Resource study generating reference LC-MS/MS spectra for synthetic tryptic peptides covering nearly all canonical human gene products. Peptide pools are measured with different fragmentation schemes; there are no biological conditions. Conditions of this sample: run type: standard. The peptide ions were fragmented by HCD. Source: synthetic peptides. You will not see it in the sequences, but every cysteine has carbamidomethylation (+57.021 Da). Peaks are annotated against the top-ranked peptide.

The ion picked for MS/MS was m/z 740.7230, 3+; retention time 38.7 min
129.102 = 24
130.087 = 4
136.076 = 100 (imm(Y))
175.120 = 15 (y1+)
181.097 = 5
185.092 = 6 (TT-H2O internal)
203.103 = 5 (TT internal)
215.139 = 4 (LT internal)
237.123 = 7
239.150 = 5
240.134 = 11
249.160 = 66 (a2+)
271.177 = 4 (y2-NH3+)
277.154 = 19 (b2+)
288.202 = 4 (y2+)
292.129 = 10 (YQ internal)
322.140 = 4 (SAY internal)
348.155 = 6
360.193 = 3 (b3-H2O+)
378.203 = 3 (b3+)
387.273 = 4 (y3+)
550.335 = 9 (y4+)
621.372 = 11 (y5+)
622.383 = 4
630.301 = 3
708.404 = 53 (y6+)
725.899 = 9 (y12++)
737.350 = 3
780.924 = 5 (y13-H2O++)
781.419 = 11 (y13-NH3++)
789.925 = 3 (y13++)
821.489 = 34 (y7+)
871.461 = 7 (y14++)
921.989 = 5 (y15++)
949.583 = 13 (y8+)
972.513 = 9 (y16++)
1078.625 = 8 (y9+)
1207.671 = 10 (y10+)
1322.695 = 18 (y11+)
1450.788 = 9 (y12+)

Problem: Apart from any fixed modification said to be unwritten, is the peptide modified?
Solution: No reportable modification.

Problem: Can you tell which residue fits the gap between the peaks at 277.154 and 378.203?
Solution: Observed 101.049, residue mass 101.048, matched to threonine (T).

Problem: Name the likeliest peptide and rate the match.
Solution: YLTTYQKDEEKLSAYVLR [very strong, 99%]

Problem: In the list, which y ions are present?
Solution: y1, y2, y3, y4, y5, y6, y7, y8, y9, y10, y11, y12, y13, y14, y15 and y16.